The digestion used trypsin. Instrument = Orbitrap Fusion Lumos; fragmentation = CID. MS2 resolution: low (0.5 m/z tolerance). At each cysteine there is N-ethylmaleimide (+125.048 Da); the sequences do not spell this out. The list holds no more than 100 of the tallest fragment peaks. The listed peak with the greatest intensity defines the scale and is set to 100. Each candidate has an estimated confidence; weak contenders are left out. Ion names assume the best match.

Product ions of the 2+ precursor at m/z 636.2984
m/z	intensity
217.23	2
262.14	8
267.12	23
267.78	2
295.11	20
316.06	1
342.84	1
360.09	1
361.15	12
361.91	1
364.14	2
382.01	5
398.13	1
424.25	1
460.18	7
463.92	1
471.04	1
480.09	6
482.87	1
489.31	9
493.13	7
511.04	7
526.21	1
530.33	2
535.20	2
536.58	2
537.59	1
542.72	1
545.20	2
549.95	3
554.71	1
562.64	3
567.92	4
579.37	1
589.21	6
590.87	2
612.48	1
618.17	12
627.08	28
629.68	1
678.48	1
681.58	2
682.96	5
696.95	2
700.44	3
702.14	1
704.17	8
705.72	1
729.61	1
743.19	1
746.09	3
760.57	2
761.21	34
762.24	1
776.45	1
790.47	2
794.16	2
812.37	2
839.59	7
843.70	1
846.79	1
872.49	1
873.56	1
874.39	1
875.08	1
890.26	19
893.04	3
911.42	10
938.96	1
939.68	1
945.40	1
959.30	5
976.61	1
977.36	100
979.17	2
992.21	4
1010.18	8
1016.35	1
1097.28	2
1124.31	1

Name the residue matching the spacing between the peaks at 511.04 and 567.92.
A difference of 56.88 is observed; it matches glycine (G), residue mass 57.02.

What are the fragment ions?
262.14,y2
267.12,a2
295.11,b2 or y5++
361.15,y3
382.01,b3
460.18,y4
480.09,y9-H2O++
489.31,y9++
493.13,b4-H2O
511.04,b4
549.95,b5-H2O
562.64,y10++
567.92,b5
589.21,y5
627.08,parent-H2O++
682.96,b6
704.17,y6
761.21,y7
762.24,y7 isotope
890.26,y8
893.04,b8-H2O
911.42,b8
959.30,y9-H2O
977.36,y9
992.21,b9-H2O
1010.18,b9
1097.28,b10

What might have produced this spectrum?
FFSEGDEVVSR
Confidence: high, 99%
Next best: nothing close

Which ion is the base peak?
m/z 977.36, ion y9, the last 9 residues (SEGDEVVSR), charge 1+.

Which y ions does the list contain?
y2, y3, y4, y5, y6, y7, y8, y9 and y10.